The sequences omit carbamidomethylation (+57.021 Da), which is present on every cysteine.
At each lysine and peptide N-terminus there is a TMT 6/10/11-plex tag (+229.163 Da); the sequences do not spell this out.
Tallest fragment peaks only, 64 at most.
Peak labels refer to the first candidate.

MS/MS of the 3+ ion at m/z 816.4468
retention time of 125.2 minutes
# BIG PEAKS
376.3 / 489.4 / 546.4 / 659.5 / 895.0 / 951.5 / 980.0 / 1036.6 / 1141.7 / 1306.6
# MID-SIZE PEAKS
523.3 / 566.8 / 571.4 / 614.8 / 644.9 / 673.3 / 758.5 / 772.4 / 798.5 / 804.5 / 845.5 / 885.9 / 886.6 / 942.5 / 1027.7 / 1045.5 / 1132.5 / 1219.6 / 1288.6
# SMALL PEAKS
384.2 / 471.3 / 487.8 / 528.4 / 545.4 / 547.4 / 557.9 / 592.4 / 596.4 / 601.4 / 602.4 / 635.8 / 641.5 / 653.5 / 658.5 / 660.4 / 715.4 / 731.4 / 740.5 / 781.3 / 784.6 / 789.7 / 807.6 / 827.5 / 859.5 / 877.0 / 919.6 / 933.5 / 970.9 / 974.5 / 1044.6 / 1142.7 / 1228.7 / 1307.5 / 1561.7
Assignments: 376.3 y1, 489.4 y2, 523.3 b7 2+ or y8 2+, 528.4 y3-H2O, 546.4 y3, 547.4 y3 isotope, 566.8 b8 2+, 571.4 y9 2+, 601.4 b9-H2O 2+, 602.4 b3, 641.5 y4-H2O, 644.9 b10-H2O 2+, 658.5 y11 2+, 659.5 y4, 660.4 y4 isotope, 731.4 b4, 740.5 y5-H2O, 758.5 y5, 772.4 b13-H2O 2+, 845.5 b14 2+, 859.5 b5, 885.9 b15-H2O 2+, 886.6 y6, 895.0 b15 2+, 942.5 b16-H2O 2+, 951.5 b16 2+, 974.5 b6, 980.0 b17 2+, 1036.6 b18 2+, 1044.6 y8, 1045.5 b7 or y18 2+, 1132.5 b8, 1141.7 y9, 1142.7 y9 isotope, 1219.6 b9, 1228.7 y10, 1306.6 b10, 1307.5 b10 isotope, 1561.7 b13
Possible sequences:
  QLMEQDASSSPSAQVIGLK (confidence 99%)
Modifications: only the fixed ones
Molecular formula: C99[13C]8H181N25[15N]2O35S
Calculated monoisotopic mass: 2446.3143 Da
Taxon: Homo sapiens
Precursor neutral mass: 2446.319 Da
Order taken from the database: Q1-M3, A7-S8, S12-A13

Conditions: The sample was obtained from Homo sapiens. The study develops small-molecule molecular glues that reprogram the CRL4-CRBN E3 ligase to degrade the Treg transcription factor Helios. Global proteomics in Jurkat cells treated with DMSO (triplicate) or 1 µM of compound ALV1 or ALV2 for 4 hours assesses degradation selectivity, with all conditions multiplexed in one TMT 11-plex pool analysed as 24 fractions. Sample details: run type: fraction series; strain: Jurkat; material: cells; health: T-cell acute lymphoblastic leukemia cell line; time: 4 hours; tmt channels: vehicle (DMSO) x3, ALV1 1 µM, ALV2 1 µM; fraction: 1. Proteins were subjected to digestion with trypsin. Run on Orbitrap Fusion Lumos, fragmented with CID. Fragment m/z values are accurate only to about 0.5.